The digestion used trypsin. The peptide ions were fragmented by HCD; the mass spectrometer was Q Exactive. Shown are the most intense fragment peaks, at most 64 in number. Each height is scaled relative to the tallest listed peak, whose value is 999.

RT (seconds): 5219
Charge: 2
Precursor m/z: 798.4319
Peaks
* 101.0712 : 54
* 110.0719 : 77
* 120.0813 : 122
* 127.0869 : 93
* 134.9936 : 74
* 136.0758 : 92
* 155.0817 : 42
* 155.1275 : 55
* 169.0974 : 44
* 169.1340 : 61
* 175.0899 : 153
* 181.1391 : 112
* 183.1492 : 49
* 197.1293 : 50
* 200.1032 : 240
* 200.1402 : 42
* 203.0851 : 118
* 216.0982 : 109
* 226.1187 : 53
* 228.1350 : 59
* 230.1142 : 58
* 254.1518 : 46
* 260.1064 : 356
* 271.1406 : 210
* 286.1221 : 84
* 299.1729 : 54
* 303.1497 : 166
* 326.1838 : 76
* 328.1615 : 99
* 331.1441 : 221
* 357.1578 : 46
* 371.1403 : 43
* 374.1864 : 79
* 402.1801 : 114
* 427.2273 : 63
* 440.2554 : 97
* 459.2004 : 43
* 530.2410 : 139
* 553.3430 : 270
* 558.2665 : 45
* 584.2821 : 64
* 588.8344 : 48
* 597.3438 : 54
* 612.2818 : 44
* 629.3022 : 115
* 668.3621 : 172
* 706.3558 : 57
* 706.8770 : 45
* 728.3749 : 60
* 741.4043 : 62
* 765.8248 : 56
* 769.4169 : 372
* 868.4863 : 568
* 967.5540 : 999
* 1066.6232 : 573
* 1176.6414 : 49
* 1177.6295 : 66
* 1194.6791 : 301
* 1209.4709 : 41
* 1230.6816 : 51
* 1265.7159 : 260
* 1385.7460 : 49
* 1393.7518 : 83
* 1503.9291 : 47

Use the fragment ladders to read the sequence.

The precursor appears at m/z 798.4319 with charge 2+; its neutral mass is 1594.849 Da.

Beginning at water plus a proton (19.018), read the y ions from the C-terminus:
y1 181.1391: +162.1213 = R(+6.02)
y? 440.2554: +259.1163 = a gap that may be C + R, or K + M, or M + Q (this step gives no order)
y? 553.3430: +113.0876 = L/I
y? 668.3621: +115.0191 = D
y? 769.4169: +101.0548 = T
y? 868.4863: +99.0694 = V
y? 967.5540: +99.0677 = V
y? 1066.6232: +99.0692 = V
y? 1194.6791: +128.0559 = Q
y? 1265.7159: +71.0368 = A
MH+ minus the last y ion: 330.14 = a gap of unknown composition

Reading from the N-terminal end, the b series starts at a proton (1.007):
b2 203.0851: +202.0778 = a gap that may be A + M, or C + V, or D + S, or T + T (this step gives no order)
b3 260.1064: +57.0213 = G
b4 331.1441: +71.0377 = A
b5 402.1801: +71.0360 = A
b6 530.2410: +128.0609 = Q
b7 629.3022: +99.0612 = V
b8 728.3749: +99.0727 = V

Result: [202.0778]GAAQVVVTDL[259.1163]R[Label:13C(6)], incomplete where a mass is shown. L is written for L/I.

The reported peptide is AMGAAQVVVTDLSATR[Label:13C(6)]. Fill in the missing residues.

202.0778 Da is AM, whose residues add up to 202.078.
259.1163 Da is SAT, whose residues add up to 259.117.
Total: 1594.844 Da calculated, 1594.849 Da from the precursor.

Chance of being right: 0.99
Annotation:
181.1391 y1
440.2554 y4
553.3430 y5
668.3621 y6
769.4169 y7
868.4863 y8
967.5540 y9
1066.6232 y10
1194.6791 y11
1265.7159 y12
203.0851 b2
260.1064 b3
331.1441 b4
402.1801 b5
530.2410 b6
629.3022 b7
728.3749 b8
588.8344 y11-H2O(2+)
612.2818 b7-NH3
175.0899 a2
303.1497 a4
374.1864 a5
200.1032 internal AQ
200.1402 internal QV-CO
228.1350 internal QV
271.1406 internal AAQ
299.1729 internal AQV
328.1615 internal GAAQ
101.0712 Q immonium